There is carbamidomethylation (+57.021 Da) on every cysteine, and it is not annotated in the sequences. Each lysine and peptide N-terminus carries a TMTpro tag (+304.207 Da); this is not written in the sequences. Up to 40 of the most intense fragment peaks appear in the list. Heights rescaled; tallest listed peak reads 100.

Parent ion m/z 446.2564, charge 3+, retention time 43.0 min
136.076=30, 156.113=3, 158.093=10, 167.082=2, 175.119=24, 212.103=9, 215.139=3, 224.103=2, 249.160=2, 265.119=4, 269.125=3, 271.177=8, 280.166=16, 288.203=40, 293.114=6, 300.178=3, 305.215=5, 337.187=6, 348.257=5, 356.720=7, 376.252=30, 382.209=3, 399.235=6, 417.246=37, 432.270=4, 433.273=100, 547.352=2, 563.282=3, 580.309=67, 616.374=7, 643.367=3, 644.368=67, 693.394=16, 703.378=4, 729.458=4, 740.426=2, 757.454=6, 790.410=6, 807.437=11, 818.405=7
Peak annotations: 175.119 (y1 +R), 288.203 (y2 +L), 417.246 (y3 +E), 580.309 (y4 +Y), 693.394 (y5 +I), 807.437 (y6 +N), 376.252 (b1 +A), 433.273 (b2 +G), 644.368 (b4 +PN), 757.454 (b5 +I), 158.093 (y1-NH3), 271.177 (y2-NH3), 399.235 (y3-H2O), 563.282 (y4-NH3), 790.410 (y6-NH3), 740.426 (b5-NH3), 348.257 (a1), 616.374 (a4), 729.458 (a5), 212.103 (internal PN), 265.119 (internal YE-CO), 269.125 (internal GPN), 293.114 (internal YE), 382.209 (internal GPNI), 136.076 (immonium Y), 305.215 (cleaved tag)
ID: AGPNIYELR (0.99)
PTMs: only the fixed ones
Mass error: +0.2 ppm
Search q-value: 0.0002
Source protein: Protein NipSnap homolog 1 (Nipsnap1, O55125)
Residues: 180-188
Order taken from the database: none

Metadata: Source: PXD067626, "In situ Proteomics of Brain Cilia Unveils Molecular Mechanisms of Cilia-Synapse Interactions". This sample is of Mus musculus origin. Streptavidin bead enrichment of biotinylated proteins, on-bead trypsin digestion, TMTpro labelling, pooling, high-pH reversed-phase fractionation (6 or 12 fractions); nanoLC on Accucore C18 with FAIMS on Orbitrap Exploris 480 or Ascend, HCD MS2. Sample conditions: extract: streptavidin-enriched biotinylated proteins; fraction: fraction 5. Digestion of the proteins employed trypsin. The experiment used HCD for fragmentation.